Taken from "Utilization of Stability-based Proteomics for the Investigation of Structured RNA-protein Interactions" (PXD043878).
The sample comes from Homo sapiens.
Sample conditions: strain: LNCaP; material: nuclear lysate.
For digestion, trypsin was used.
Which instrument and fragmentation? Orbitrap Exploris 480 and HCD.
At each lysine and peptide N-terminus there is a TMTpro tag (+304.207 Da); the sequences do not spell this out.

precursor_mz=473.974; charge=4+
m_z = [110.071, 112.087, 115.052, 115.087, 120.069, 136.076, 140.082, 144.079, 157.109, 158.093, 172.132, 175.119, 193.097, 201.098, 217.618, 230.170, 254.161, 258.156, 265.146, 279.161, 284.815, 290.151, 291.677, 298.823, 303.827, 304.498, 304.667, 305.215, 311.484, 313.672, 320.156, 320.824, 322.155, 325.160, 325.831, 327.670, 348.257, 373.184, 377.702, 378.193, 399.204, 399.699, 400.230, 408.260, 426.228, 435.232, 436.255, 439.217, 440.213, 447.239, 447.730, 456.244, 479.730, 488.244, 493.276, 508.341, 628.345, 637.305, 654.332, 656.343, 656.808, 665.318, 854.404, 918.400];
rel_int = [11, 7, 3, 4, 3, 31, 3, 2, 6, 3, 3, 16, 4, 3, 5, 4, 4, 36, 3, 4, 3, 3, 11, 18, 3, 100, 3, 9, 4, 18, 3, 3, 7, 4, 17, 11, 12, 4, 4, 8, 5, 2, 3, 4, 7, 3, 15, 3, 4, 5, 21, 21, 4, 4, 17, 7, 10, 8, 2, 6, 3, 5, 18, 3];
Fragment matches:
imm. R-NH3: 112.09
imm. Y: 136.08
y1-H2O: 157.11
y1-NH3: 158.09
y1: 175.12
y2-CH4SO: 258.16
cleaved tag: 305.22
y2: 322.16
y7+++: 325.83
y3-CH4SO: 373.18
a1: 408.26
b1: 436.26
y7-CH4SO++: 456.24
y7-NH3++: 479.73
y7++: 488.24
b2: 493.28
a3: 628.35
internal-PRERD: 654.33
b3: 656.34
b5-CH4SO: 854.40
b5: 918.40
Putative peptide: MGYM(ox)DPRERDM(ox)R
Confidence: near certain, 99%
Competing matches: none found
Chemical formula: C70[13C]7H126N22[15N]2O25S3; Calculated monoisotopic mass: 1891.8664 Da; Bond coverage: 6 of 11; From protein: Splicing factor, proline- and glutamine-rich (SFPQ, P23246); Organism: Homo sapiens; Residues the ladder does not order: M4-D5, P6-D10